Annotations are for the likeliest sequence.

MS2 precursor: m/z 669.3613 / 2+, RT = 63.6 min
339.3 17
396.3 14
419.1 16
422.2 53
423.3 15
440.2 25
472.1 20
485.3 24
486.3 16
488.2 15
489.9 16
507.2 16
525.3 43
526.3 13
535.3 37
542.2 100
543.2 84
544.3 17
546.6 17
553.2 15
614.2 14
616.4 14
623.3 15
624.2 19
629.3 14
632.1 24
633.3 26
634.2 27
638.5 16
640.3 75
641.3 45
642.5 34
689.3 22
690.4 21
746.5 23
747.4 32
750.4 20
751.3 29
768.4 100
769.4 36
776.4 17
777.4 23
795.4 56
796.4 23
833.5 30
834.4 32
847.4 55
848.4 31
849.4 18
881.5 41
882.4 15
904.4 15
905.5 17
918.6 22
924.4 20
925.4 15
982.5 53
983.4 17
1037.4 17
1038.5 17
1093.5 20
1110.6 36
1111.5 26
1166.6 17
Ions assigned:
- y3, 396.3
- b4-NH3, 440.2
- y4, 525.3
- y4 isotope, 526.3
- y5-NH3, 623.3
- y5, 640.3
- y6-H2O, 750.4
- y6-NH3, 751.3
- y6, 768.4
- y6 isotope, 769.4
- b7-H2O, 795.4
- y7, 881.5
- y7 isotope, 882.4
- b8-H2O, 924.4
- y8, 982.5
- y8 isotope, 983.4
- y9-NH3, 1093.5
- y9, 1110.6
- y9 isotope, 1111.5
- b10-NH3, 1166.6
Peptide: QVQTLQDELQK[Label:13C(6)15N(2)]
Conf.: 99%
Modified residues: a heavy SILAC label on K11
Chemical formula: C50[13C]6H96N14[15N]2O21
Precursor error: +0.2 ppm
Backbone bonds with an ion: 7 of 10
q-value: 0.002
Source protein: Microtubule-actin cross-linking factor 1, isoforms 1/2/3/4/5 (MACF1, Q9UPN3)
Residues: 3876-3886
Residues the ladder does not order: Q1-V2, L9-K11

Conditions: The sample was prepared from Homo sapiens. Recorded for this sample: strain: RPE-1; material: cell lysate; extract: GFP nanotrap immunoprecipitation; silac channels: GFP (light), GFP-SNX3 (medium), GFP-SNX12 (heavy). Cleaved with trypsin. The peptide ions were fragmented by CID; the mass spectrometer was LTQ Orbitrap Velos. Fragment tolerance: 0.5 m/z.